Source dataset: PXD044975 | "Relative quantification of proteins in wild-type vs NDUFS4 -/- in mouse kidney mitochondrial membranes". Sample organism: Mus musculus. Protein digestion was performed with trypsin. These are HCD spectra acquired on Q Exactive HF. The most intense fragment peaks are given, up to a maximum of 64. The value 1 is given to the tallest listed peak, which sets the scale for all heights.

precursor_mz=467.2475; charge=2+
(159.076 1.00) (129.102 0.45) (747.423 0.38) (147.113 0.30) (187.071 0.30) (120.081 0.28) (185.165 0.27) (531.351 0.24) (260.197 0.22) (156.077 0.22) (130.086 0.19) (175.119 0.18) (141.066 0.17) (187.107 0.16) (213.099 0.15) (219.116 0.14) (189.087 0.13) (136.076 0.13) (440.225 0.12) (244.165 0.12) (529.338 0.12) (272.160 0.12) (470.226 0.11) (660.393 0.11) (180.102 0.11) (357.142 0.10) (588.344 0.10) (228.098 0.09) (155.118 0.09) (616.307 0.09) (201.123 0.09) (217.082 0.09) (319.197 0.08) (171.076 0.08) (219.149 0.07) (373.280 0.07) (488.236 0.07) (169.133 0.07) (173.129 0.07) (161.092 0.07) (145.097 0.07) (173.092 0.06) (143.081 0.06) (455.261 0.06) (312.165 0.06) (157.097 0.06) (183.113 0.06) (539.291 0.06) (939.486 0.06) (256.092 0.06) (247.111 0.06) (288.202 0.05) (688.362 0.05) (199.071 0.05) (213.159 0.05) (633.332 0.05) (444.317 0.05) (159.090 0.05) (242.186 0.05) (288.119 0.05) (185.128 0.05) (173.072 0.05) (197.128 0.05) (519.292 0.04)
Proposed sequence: DASESALLK - 0.99
PTMs: none
Formula: C39H68N10O16
Intensity explained: 43%
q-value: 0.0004
Termini: one end was not made by the enzyme
Order not fixed by the main ion series: D1-A2
Ion assignments: {"y_1-H2O": 129.102, "y_1-NH3": 130.086, "y_1": 147.113, "a_2": 159.076, "b_2": 187.071, "y_2-H2O": 242.186, "b_3-H2O": 256.092, "y_2": 260.197, "internal SAL": 272.160, "internal ASE": 288.119, "y_3": 373.280, "y_4": 444.317, "y_5": 531.351, "y_6": 660.393, "y_7": 747.423}